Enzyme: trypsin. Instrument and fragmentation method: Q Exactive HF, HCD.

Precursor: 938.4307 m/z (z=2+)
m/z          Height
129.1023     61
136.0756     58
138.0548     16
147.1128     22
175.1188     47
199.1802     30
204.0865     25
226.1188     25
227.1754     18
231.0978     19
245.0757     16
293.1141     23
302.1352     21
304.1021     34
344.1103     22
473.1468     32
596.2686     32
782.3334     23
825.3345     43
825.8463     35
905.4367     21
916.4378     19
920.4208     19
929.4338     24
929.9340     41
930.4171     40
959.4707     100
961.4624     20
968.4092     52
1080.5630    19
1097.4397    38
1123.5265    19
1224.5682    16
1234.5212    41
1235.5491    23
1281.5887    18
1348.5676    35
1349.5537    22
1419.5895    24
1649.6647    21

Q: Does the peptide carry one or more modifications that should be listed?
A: No, none to report.

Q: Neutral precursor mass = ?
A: Using (m/z − 1.00728) × 2, the mass is 1874.847 Da.

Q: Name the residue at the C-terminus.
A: Arginine (R).

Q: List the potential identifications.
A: LITEANHEWADEYER (almost certain, 99%)

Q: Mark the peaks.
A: [(136.0756, "immonium Y"), (968.4092, "y7"), (175.1188, "y1"), (825.3345, "y13^2"), (1234.5212, "y9"), (929.9340, "precursor-18^2 isotope"), (1097.4397, "y8"), (1348.5676, "y10"), (596.2686, "y4"), (199.1802, "a2"), (929.4338, "precursor-18^2"), (1419.5895, "y11"), (782.3334, "y6"), (293.1141, "EY internal"), (1649.6647, "y13"), (302.1352, "TEA internal"), (231.0978, "TE internal"), (227.1754, "b2"), (245.0757, "DE internal")]